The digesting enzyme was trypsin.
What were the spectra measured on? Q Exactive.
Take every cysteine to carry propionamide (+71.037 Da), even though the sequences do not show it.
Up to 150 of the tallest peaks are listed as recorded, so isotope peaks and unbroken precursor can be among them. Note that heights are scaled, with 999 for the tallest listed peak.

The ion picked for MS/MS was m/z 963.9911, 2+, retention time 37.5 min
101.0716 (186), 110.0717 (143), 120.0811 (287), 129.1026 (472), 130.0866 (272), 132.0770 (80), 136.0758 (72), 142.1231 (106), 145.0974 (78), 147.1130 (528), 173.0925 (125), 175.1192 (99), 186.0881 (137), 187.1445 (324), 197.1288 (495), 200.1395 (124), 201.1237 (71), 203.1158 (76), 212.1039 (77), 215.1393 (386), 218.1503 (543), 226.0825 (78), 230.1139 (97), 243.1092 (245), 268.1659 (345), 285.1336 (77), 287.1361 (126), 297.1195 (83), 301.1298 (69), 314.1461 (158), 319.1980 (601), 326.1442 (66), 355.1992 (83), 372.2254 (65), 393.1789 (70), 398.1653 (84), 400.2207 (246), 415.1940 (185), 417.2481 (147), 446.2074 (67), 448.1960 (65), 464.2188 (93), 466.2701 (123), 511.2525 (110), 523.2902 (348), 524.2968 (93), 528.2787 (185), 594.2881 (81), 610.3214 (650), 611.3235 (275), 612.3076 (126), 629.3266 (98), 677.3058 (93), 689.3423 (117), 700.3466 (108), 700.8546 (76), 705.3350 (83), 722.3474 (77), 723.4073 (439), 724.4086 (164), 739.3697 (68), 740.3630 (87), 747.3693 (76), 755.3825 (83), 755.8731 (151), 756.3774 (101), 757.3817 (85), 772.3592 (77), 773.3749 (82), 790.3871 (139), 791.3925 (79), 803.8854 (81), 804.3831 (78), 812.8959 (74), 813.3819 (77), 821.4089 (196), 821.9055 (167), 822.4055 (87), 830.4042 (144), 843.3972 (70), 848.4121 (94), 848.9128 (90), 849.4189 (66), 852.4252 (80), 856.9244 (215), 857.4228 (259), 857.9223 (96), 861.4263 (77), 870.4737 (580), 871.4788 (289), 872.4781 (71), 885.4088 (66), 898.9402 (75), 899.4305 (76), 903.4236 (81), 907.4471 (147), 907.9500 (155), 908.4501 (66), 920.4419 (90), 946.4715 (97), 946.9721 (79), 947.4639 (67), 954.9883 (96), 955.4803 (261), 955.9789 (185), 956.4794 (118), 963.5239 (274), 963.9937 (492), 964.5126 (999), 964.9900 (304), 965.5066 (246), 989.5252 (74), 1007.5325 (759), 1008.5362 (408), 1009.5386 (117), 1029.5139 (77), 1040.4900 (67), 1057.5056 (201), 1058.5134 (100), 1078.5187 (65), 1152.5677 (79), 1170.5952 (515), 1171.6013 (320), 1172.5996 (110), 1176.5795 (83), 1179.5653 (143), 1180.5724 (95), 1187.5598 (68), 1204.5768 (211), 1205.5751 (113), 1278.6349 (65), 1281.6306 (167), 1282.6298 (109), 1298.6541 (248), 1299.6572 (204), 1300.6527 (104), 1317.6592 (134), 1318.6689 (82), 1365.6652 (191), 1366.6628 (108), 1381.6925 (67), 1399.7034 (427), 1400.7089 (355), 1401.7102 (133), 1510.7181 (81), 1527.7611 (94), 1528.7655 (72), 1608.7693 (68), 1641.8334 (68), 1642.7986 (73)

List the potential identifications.
LTANQTQYHFLSGFTAK
Confidence: firm

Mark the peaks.
  101.0716 immonium Q
  110.0717 immonium H
  120.0811 immonium F
  129.1026 y1-H2O
  130.0866 y1-NH3
  136.0758 immonium Y
  145.0974 internal TA-CO
  147.1130 y1
  173.0925 internal TA
  186.0881 internal AN
  187.1445 a2
  197.1288 b2-H2O
  200.1395 y2-H2O
  201.1237 y2-NH3
  212.1039 internal QT-H2O
  215.1393 b2
  218.1503 y2
  230.1139 internal QT
  243.1092 internal NQ
  268.1659 b3-H2O
  285.1336 internal HF
  287.1361 internal TAN
  301.1298 internal YH
  314.1461 internal ANQ
  319.1980 y3
  372.2254 a4
  393.1789 internal TQY
  400.2207 b4
  415.1940 internal TANQ
  448.1960 internal YHF
  466.2701 y4
  511.2525 b5-NH3
  523.2902 y5
  524.2968 y5 isotope
  528.2787 b5
  610.3214 y6
  611.3235 y6 isotope
  629.3266 b6
  723.4073 y7
  724.4086 y7 isotope
  739.3697 b7-H2O
  740.3630 b7-NH3
  755.3825 y13-H2O(2+)
  755.8731 y13-NH3(2+)
  756.3774 y13-NH3(2+) isotope
  812.8959 y14-NH3(2+)
  821.4089 y14(2+)
  821.9055 y14(2+) isotope
  822.4055 y14(2+) 2nd isotope
  848.4121 y15-NH3(2+)
  848.9128 y15-NH3(2+) isotope
  849.4189 y15-NH3(2+) 2nd isotope
  856.9244 y15(2+)
  857.4228 y15(2+) isotope
  857.9223 y15(2+) 2nd isotope
  870.4737 y8
  871.4788 y8 isotope
  872.4781 y8 2nd isotope
  898.9402 y16-NH3(2+)
  903.4236 b8-NH3
  907.4471 y16(2+)
  907.9500 y16(2+) isotope
  908.4501 y16(2+) 2nd isotope
  920.4419 b8
  954.9883 p-H2O(2+)
  955.4803 p-NH3(2+)
  955.9789 p-NH3(2+) isotope
  956.4794 p-NH3(2+) 2nd isotope
  963.9937 p(2+)
  989.5252 y9-H2O
  1007.5325 y9
  1008.5362 y9 isotope
  1009.5386 y9 2nd isotope
  1029.5139 a9
  1040.4900 b9-NH3
  1057.5056 b9
  1058.5134 b9 isotope
  1170.5952 y10
  1171.6013 y10 isotope
  1172.5996 y10 2nd isotope
  1176.5795 a10
  1187.5598 b10-NH3
  1204.5768 b10
  1205.5751 b10 isotope
  1281.6306 y11-NH3
  1282.6298 y11-NH3 isotope
  1298.6541 y11
  1299.6572 y11 isotope
  1300.6527 y11 2nd isotope
  1317.6592 b11
  1318.6689 b11 isotope
  1381.6925 y12-H2O
  1399.7034 y12
  1400.7089 y12 isotope
  1401.7102 y12 2nd isotope
  1527.7611 y13
  1528.7655 y13 isotope
  1608.7693 b14

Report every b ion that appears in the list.
b2, b4, b5, b6, b8, b9, b10, b11 and b14.

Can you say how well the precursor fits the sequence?
By calculation the m/z is 963.9891, which means an error of +2.1 ppm.